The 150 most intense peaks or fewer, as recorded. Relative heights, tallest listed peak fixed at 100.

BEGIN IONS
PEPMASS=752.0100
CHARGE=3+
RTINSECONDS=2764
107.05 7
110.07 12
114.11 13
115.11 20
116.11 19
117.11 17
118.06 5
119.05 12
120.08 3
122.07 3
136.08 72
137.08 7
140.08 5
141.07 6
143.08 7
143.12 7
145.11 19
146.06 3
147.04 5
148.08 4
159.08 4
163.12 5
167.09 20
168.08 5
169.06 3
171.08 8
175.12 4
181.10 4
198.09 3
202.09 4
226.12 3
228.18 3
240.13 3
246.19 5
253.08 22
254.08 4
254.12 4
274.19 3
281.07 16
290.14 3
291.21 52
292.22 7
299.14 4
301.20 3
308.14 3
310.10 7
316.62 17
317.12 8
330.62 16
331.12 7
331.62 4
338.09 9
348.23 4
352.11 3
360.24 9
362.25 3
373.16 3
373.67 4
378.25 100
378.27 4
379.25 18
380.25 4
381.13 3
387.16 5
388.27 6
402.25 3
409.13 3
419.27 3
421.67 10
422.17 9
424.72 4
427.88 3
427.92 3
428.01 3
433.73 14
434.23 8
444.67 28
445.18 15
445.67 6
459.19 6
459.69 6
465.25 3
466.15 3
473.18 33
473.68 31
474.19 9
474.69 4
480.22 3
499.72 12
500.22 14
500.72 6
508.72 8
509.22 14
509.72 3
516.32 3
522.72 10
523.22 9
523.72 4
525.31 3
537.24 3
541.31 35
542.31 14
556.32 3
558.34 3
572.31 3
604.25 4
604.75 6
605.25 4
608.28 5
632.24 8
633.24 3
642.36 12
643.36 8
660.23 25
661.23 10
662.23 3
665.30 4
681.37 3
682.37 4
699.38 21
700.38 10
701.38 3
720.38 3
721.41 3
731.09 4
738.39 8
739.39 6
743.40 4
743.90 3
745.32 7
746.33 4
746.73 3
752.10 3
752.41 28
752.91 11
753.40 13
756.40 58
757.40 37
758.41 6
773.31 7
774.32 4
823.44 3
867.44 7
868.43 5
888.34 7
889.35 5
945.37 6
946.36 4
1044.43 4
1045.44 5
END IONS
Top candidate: none found
Precursor neutral mass: 2253.008 Da

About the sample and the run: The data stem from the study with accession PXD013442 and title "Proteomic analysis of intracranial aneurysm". The biological source of the sample is Homo sapiens. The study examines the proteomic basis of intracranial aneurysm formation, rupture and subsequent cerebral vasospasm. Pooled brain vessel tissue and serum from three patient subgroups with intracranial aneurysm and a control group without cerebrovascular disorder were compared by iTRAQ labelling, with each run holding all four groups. Recorded for this sample: material: brain vessel tissue; groups in itraq mix: control and three intracranial aneurysm subgroups (pooled). Cleaved with trypsin. The instrument was LTQ Orbitrap, and the fragmentation method was HCD.